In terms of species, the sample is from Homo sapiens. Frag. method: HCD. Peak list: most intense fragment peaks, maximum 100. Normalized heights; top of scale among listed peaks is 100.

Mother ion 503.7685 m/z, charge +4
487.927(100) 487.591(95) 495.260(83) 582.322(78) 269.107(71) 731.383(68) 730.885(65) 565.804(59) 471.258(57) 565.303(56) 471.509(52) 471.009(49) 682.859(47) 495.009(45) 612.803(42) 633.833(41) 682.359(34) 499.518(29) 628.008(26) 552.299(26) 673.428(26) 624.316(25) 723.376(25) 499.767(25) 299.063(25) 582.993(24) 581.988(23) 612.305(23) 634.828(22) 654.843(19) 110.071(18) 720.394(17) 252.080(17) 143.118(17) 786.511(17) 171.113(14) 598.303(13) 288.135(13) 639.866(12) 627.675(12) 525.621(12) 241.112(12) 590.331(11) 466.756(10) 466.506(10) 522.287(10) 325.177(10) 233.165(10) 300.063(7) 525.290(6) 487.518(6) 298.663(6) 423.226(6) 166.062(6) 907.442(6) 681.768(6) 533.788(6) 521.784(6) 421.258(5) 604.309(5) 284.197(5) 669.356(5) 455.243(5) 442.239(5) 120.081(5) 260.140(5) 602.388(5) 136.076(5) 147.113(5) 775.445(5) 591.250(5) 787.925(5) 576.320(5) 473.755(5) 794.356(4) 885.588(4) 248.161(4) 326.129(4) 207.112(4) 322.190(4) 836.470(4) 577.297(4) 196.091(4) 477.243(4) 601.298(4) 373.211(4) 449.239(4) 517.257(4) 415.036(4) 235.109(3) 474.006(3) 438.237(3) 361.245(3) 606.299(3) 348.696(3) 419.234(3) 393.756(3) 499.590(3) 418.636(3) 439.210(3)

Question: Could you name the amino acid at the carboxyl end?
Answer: Arginine, written R.

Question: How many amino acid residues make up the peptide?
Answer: Residue count: 17.

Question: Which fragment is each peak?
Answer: 521.784 [y8^2] | 565.303 [y9^2] | 633.833 [y10^2] | 682.359 [y11^2] | 455.243 [y11^3] | 730.885 [y12^2] | 487.591 [y12^3] | 525.290 [y13^3] | 581.988 [y15^3] | 627.675 [y16^3] | 471.009 [y16^4] | 269.107 [b2] | 326.129 [b3] | 439.210 [b4] | 552.299 [b5] | 325.177 [b6^2] | 442.239 [b8^2] | 423.226 [b12^3] | 241.112 [a2] | 499.518 [parent-NH3^4] | 284.197 [int. GLL] | 421.258 [int. HGLL] | 110.071 [H immonium] | 471.258 [y16^4 isotope] | 471.509 [y16^4 2nd isotope] | 487.927 [y12^3 isotope] | 499.767 [parent-NH3^4 isotope] | 525.621 [y13^3 isotope] | 565.804 [y9^2 isotope] | 628.008 [y16^3 isotope] | 682.859 [y11^2 isotope] | 731.383 [y12^2 isotope]

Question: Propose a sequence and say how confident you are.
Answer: MHGLLPPHSSLPWMRPR
Probability: 99%